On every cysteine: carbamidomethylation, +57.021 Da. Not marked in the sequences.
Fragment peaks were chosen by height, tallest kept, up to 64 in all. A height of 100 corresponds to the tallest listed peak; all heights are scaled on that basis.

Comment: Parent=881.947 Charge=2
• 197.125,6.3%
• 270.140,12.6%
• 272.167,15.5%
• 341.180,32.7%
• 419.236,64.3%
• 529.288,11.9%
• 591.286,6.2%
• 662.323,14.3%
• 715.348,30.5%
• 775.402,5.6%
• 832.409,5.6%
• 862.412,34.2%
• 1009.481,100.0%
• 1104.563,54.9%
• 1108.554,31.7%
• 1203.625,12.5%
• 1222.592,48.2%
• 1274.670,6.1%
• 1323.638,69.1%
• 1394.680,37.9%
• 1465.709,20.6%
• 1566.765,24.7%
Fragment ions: y2 (272.167) | y4 (529.288) | y6 (715.348) | y7 (862.412) | y8 (1009.481) | y9 (1108.554) | y10 (1222.592) | y11 (1323.638) | y11^2+ (662.323) | y12 (1394.680) | y13 (1465.709) | y14 (1566.765) | y15^2+ (832.409) | b2 (197.125) | PTAA internal (341.180)
ID: VPTAATNVFFGEWAPR 99%
PTMs: none
Monoisotopic mass: 1761.8839 Da
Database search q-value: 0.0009
Stretches of unproven order: G11-E12, W13-A14, P15-R16

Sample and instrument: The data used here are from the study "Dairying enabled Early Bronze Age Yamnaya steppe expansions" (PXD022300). Ancient dental calculus from individuals of the western Eurasian steppe, from the Eneolithic to the Late Bronze Age, was analysed by shotgun palaeoproteomics. The aim was to detect dietary milk proteins and their animal source, and to test whether dairying began at the start of the Early Bronze Age. Each run is one individual's calculus extract. Conditions of this sample: organism: Homo sapiens; material: dental calculus (ancient). Peptides were produced with trypsin as the protease. Acquired on Q Exactive HF.